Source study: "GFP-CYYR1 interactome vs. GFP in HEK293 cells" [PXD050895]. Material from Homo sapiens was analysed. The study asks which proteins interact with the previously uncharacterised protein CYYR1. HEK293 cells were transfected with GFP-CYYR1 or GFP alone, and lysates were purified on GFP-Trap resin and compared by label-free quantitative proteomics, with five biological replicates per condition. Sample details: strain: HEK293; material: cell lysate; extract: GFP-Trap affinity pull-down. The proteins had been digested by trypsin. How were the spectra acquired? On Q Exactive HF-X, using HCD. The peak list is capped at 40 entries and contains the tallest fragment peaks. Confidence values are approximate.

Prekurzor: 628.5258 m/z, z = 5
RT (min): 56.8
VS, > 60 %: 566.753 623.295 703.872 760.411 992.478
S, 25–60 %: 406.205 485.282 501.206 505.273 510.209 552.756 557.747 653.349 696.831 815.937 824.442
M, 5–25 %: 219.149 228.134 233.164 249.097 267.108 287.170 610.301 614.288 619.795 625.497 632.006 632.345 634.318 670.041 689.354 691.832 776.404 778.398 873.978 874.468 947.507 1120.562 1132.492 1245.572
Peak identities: internal NL = 228.134, b2-H2O = 249.097, b2 = 267.108, internal TGK = 287.170, y4 = 406.205, b9-H2O^2+ = 501.206, y5 = 505.273, b9^2+ = 510.209, b10-H2O^2+ = 557.747, b10^2+ = 566.753, b11-H2O^2+ = 614.288, b11^2+ = 623.295, y17^3+ = 632.006, y17^3+ M+1 = 632.345, y6 = 634.318, y12^2+ = 653.349, b12^2+ = 696.831, y13^2+ = 703.872, y14^2+ = 760.411, y15-NH3^2+ = 815.937, y15^2+ = 824.442, y16^2+ = 873.978, y17^2+ = 947.507, y9 = 992.478, y10 = 1120.562, b10 = 1132.492, b11 = 1245.572
Sequence: EHLGHESDNLLFVQITGKKPNFEVGSSR
Probability: 0.99
Alternatives: none
Mods: none | Monoisotopic mass: 3137.5894 Da | Error: +1.0 ppm | Share of listed intensity explained: 79% | Cleavages seen: 14 of 27 | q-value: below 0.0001 | Taxon: Homo sapiens | Precursor neutral mass: 3137.593 Da | Order not shown by the fragments: E1-H2, L3-N9, G17-K18, P20-F22, G25-R28